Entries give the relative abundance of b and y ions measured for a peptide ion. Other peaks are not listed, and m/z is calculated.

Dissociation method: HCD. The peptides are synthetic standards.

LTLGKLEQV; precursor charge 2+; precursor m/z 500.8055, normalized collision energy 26
118.086 (9) (y1)
215.139 (62) (b2)
246.145 (6) (y2)
328.223 (1) (b3)
375.187 (2) (y3)
378.237 (1) (b7++)
393.740 (8) (y7++)
442.266 (5) (b8++)
444.263 (4) (y8++)
488.271 (2) (y4)
513.340 (4) (b5)
616.366 (4) (y5)
626.424 (3) (b6)
673.388 (48) (y6)
755.466 (10) (b7)
786.472 (100) (y7)
883.525 (10) (b8)
887.520 (28) (y8)

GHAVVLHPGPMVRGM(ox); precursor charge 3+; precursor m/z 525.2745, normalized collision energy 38
166.053 (19) (y1)
195.088 (100) (b2)
223.075 (3) (y2)
266.125 (47) (b3)
353.672 (28) (y6++)
357.706 (7) (b7++)
365.193 (33) (b4)
379.176 (2) (y3)
382.183 (5) (y7++)
406.232 (1) (b8++)
430.710 (29) (y8++)
434.743 (3) (b9++)
464.262 (40) (b5)
499.239 (4) (y9++)
548.790 (1) (b11++)
577.346 (39) (b6)
605.315 (2) (y11++)
609.285 (14) (y5)
690.368 (3) (y13++)
706.337 (27) (y6)
714.405 (8) (b7)
763.359 (51) (y7)
860.412 (53) (y8)
997.471 (3) (y9)

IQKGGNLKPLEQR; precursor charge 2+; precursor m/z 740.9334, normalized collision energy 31
175.119 (17) (y1)
242.150 (29) (b2)
303.178 (32) (y2)
370.245 (5) (b3)
427.266 (7) (b4)
432.220 (3) (y3)
484.288 (3) (b5)
527.804 (3) (y9++)
545.304 (3) (y4)
556.315 (14) (y10++)
620.362 (100) (y11++)
642.357 (82) (y5)
684.391 (25) (y12++)
711.415 (11) (b7)
770.452 (27) (y6)
839.510 (19) (b8)
883.536 (12) (y7)
997.579 (7) (y8)
1049.647 (2) (b10)
1054.600 (15) (y9)
1111.622 (72) (y10)
1178.689 (11) (b11)
1239.717 (48) (y11)

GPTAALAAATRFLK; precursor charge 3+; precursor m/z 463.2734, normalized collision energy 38
147.113 (23) (y1)
155.081 (64) (b2)
256.129 (19) (b3)
260.197 (5) (y2)
282.187 (2) (y4++)
327.166 (2) (b4)
332.711 (1) (y5++)
368.229 (7) (y6++)
398.203 (1) (b5)
403.748 (16) (y7++)
407.265 (5) (y3)
439.266 (27) (y8++)
495.808 (17) (y9++)
511.287 (2) (b6)
531.327 (13) (y10++)
563.366 (6) (y4)
566.846 (6) (y11++)
617.369 (3) (y12++)
664.414 (26) (y5)
735.451 (52) (y6)
806.488 (84) (y7)
877.525 (100) (y8)
990.609 (19) (y9)
1061.647 (10) (y10)
1132.684 (2) (y11)

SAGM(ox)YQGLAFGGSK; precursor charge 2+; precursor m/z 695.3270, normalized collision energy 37
147.113 (22) (y1)
159.076 (28) (b2)
216.098 (95) (b3)
234.145 (21) (y2)
291.166 (26) (y3)
340.192 (4) (y7++)
348.188 (83) (y4)
363.133 (26) (b4)
495.256 (78) (y5)
526.197 (4) (b5)
566.293 (70) (y6)
679.377 (19) (y7)
736.399 (100) (y8)
864.457 (25) (y9)
1027.521 (44) (y10)